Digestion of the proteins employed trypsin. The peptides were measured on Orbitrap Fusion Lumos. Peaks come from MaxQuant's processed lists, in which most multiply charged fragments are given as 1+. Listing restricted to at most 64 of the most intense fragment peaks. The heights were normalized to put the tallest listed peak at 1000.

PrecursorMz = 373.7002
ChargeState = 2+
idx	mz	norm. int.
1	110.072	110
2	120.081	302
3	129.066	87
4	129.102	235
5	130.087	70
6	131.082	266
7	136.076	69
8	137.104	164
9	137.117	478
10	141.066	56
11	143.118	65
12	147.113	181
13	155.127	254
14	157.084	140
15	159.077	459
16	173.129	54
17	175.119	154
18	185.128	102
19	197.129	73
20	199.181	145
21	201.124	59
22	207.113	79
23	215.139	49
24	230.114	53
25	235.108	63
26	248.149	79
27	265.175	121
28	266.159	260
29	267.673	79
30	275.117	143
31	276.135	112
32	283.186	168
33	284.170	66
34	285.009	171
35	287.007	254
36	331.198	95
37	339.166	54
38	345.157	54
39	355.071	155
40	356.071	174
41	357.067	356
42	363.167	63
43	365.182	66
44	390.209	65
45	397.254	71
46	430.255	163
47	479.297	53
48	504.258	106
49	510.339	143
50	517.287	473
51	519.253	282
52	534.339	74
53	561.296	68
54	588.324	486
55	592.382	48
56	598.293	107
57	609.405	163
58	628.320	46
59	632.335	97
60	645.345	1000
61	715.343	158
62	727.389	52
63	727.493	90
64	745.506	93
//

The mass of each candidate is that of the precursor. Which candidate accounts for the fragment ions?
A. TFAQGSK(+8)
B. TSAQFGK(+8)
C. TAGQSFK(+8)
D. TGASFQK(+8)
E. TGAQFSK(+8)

Select D (TGASFQK(+8)). Number of matched b and y ions: 2 for A, 2 for B, 4 for C, 8 for D and 6 for E.

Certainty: 99%
Peak assignments:
ion	m/z
immonium F	120.081
GA internal	129.066
a2	131.082
y1-18	137.117
b2-18	141.066
y1	155.127
b2	159.077
SF-28 internal	207.113
b3	230.114
SF internal	235.108
y2-18	265.175
y2-17	266.159
FQ internal	276.135
y2	283.186
SFQ-18 internal	345.157
SFQ internal	363.167
y3	430.255
y4	517.287
y5	588.324
y6-17	628.320
y6	645.345